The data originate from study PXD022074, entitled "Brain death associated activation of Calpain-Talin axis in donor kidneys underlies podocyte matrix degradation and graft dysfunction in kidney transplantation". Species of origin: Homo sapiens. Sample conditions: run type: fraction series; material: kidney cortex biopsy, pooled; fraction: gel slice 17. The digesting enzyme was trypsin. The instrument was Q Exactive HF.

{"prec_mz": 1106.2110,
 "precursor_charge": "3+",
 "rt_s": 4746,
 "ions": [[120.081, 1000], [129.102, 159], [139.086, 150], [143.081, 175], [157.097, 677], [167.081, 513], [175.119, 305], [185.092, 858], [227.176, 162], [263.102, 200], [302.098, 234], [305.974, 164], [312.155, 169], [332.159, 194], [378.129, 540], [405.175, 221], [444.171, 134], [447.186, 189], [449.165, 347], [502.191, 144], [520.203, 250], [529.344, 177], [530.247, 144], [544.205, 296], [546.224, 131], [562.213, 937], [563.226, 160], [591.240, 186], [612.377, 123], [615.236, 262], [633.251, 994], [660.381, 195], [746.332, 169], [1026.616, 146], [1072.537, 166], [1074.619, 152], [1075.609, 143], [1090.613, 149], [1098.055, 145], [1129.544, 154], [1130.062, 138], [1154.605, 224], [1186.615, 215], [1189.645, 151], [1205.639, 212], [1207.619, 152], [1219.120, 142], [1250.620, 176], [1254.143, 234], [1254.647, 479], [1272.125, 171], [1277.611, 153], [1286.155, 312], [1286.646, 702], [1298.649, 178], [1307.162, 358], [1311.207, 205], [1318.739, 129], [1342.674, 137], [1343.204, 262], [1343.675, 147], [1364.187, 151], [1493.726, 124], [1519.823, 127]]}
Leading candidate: [Acetyl]-AAFDDAIAELDTLSEESYKDSTLIM[Oxidation]QLLR
Assignment confidence: weak
Competing matches: none
Observed mass: 3315.611 Da
Matched peaks: 120.08 (Imm-F) | 157.10 (a2) | 167.08 (b2-18) | 175.12 (y1) | 185.09 (b2) | 227.18 (int LI) | 263.10 (int FD) | 302.10 (int DDA) | 332.16 (b3) | 378.13 (int FDD) | 447.19 (b4) | 449.17 (int AFDD) | 529.34 (y4) | 544.21 (b5-18) | 562.21 (b5) | 612.38 (y5-64) | 615.24 (b6-18) | 633.25 (b6) | 746.33 (b7) | 1090.61 (y9) | 1129.54 (y19^2) | 1205.64 (y10) | 1250.62 (y21^2) | 1254.14 (y22-64^2) | 1254.65 (y22-64^2 13C) | 1277.61 (y22-17^2) | 1286.16 (y22^2) | 1286.65 (y22^2 13C) | 1342.67 (y23^2)